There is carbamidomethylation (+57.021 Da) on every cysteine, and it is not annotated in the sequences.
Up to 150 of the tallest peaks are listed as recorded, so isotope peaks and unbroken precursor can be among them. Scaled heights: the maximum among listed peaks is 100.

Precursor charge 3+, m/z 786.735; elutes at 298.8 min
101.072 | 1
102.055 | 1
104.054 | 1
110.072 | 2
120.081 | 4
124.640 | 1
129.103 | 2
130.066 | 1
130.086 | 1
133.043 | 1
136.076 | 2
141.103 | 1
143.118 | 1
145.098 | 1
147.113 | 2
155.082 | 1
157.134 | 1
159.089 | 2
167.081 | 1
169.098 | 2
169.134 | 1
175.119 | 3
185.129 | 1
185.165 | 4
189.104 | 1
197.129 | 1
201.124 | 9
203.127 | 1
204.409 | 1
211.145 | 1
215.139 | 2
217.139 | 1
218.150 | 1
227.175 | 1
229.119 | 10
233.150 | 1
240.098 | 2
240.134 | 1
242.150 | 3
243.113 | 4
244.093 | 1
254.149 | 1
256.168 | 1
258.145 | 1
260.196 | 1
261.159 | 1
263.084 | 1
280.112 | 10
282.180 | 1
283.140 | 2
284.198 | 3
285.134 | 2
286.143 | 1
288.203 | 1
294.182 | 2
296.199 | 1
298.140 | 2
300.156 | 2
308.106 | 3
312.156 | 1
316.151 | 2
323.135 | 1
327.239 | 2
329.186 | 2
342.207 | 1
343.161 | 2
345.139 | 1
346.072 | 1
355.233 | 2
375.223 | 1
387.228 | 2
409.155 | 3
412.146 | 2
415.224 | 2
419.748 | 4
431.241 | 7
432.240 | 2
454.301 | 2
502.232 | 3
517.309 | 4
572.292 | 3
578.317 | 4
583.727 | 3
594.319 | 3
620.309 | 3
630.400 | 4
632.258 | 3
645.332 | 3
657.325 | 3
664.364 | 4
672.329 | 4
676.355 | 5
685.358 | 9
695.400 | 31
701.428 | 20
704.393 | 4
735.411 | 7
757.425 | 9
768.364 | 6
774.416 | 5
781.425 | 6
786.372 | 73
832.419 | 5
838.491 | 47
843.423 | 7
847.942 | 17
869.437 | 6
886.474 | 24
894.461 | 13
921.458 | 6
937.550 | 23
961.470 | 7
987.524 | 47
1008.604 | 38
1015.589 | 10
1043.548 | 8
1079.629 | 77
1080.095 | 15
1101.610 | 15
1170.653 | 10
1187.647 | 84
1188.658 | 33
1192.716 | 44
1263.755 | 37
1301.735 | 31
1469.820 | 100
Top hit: CFTSEQNDLALAAVHALGTIAR
Confidence: firm, 99%
Modifications: only the fixed ones
Chemical formula: C101H164N30O33S
Calculated mass: 2357.1798 Da
Explained intensity: 31%
Order not shown by the fragments: C1-F2, S4-L9, G18-A21
Peak assignments: 175.119 is y1; 517.309 is y5; 630.400 is y6; 701.428 is y7; 838.491 is y8; 419.748 is y8^2; 937.550 is y9; 1008.604 is y10; 1079.629 is y11; 1192.716 is y12; 1263.755 is y13; 308.106 is b2; 409.155 is b3; 133.043 is a1; 280.112 is a2; 242.150 is int AAV; 256.168 is int ALA; 300.156 is int DLA; 343.161 is int NDL; 345.139 is int SEQ; 355.233 is int LAAV; 101.072 is Imm-Q; 102.055 is Imm-E; 110.072 is Imm-H; 120.081 is Imm-F

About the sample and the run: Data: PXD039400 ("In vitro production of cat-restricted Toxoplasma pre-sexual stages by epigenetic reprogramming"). Species listed for the study: Homo sapiens and Toxoplasma gondii RH. Sample details: strain: RH AP2XII-1 mAID / AP2XI-2 mAID; material: infected human foreskin fibroblast cells; genotype: AP2XII-1 and AP2XI-2 conditional double knockdown (auxin-inducible degron); treatment: indole-3-acetic acid (AP2 depletion); time: 48 h; medium: DMEM with 10% fetal bovine serum. Peptides were produced with trypsin as the protease. Instrument | Q Exactive HF.